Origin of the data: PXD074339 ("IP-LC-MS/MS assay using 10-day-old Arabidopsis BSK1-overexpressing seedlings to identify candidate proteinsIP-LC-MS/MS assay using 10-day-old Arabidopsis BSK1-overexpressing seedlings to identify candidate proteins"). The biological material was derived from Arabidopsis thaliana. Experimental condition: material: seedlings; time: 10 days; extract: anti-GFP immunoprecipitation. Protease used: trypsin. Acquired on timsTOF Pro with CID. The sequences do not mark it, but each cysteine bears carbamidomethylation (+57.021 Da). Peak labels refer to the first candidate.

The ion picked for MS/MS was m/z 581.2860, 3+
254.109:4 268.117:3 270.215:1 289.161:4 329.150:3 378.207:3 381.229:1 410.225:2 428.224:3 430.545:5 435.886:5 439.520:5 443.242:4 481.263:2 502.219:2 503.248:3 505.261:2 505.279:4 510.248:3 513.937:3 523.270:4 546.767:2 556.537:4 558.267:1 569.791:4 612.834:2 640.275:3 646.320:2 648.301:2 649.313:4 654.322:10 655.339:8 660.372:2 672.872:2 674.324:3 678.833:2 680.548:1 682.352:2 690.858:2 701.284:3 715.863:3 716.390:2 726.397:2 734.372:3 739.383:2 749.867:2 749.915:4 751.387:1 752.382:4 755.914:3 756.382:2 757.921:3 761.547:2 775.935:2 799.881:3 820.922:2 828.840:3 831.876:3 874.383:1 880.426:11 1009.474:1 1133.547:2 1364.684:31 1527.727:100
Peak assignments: 289.161 -> y2; 378.207 -> b3; 505.261 -> y4-H2O; 523.270 -> y4; 654.322 -> y11²⁺; 674.324 -> y12-NH3²⁺; 751.387 -> y6; 880.426 -> y7; 1527.727 -> y13
Candidates:
1) TIYGPDSKELDSFNR (0.99)
Mods: none | Formula: C76H116N20O27 | Calculated monoisotopic mass: 1740.8319 Da | Matched intensity: 43% | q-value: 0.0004 | Neutral mass: 1740.836 Da